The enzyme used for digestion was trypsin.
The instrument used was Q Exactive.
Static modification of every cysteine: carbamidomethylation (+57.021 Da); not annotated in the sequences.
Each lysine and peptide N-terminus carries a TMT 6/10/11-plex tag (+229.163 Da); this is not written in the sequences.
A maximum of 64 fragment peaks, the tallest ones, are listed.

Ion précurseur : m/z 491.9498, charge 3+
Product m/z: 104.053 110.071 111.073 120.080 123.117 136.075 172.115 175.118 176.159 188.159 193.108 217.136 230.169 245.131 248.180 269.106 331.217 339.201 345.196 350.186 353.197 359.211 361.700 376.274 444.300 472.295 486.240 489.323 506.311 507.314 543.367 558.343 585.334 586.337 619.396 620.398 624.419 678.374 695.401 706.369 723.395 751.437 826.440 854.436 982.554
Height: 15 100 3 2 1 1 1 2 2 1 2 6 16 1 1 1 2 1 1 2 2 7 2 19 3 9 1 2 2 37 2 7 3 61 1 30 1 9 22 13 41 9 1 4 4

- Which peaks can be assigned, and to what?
  104.053 → immonium M
110.071 → immonium H
111.073 → immonium H+i
217.136 → int(MI-CO)
230.169 → intact tag
245.131 → int(MI)
269.106 → int(HM)
331.217 → a1
353.197 → b4-H2O²⁺
359.211 → b1
376.274 → y1
444.300 → a2
472.295 → b2
507.314 → y2
558.343 → a3
586.337 → b3
620.398 → y3
695.401 → a4
706.369 → b4-NH3
723.395 → b4
751.437 → y4
826.440 → a5
854.436 → b5

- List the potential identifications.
  ELNHMIMK
Conf.: 99%

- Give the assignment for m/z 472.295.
  The ion b2 gives the peak at m/z 472.295; it corresponds to the first 2 residues (EL), charge 1+.

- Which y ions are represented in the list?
  y1, y2, y3 and y4.